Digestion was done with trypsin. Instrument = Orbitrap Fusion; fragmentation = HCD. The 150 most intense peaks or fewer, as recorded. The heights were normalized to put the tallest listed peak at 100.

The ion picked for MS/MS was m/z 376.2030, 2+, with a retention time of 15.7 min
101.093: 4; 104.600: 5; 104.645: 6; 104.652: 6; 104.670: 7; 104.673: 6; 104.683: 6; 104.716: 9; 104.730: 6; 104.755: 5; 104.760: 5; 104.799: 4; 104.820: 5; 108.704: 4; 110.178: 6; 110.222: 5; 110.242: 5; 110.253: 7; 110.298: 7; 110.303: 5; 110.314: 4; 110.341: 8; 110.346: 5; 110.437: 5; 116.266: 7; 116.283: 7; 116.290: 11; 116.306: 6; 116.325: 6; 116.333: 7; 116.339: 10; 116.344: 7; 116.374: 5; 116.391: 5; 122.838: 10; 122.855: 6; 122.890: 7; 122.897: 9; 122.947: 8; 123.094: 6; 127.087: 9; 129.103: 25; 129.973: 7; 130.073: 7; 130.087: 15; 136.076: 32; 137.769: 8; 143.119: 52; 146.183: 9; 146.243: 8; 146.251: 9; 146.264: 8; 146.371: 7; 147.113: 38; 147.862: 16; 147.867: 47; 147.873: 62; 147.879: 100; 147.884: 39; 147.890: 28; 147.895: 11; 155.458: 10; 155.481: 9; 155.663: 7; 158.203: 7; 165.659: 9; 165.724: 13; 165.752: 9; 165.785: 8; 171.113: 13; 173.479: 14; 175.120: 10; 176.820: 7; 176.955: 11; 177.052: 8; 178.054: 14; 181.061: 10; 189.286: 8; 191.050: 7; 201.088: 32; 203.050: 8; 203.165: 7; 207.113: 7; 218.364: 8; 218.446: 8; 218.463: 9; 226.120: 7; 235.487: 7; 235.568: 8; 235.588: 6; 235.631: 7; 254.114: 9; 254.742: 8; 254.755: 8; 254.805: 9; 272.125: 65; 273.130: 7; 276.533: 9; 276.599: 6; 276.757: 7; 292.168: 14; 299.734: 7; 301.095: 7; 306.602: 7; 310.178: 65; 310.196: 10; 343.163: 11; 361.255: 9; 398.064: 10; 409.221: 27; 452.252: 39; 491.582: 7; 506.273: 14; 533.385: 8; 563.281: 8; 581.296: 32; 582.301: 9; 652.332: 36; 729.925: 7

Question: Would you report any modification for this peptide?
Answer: No reportable modification.

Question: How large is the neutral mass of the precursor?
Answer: Take the m/z, subtract 1.00728, multiply what remains by 2, and you get 750.391 Da.

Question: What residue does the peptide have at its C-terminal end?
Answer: K = lysine.

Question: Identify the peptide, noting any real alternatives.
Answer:
* VAEAAYK [confident, 98%]

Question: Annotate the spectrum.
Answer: 147.113 [y1], 310.178 [y2], 452.252 [y4], 581.296 [y5], 652.332 [y6], 171.113 [b2], 129.103 [y1-H2O], 130.087 [y1-NH3], 292.168 [y2-H2O], 563.281 [y5-H2O], 143.119 [a2], 254.114 [int. AEA-H2O], 272.125 [int. AEA], 343.163 [int. AEAA], 136.076 [Y immonium], 273.130 [int. AEA 13C], 582.301 [y5 13C]

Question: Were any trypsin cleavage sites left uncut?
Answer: Missed sites: 0.

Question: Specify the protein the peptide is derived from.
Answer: Type I secretion outer membrane protein, TolC family (DVU_1013, Q72DB6), residues 219 to 225.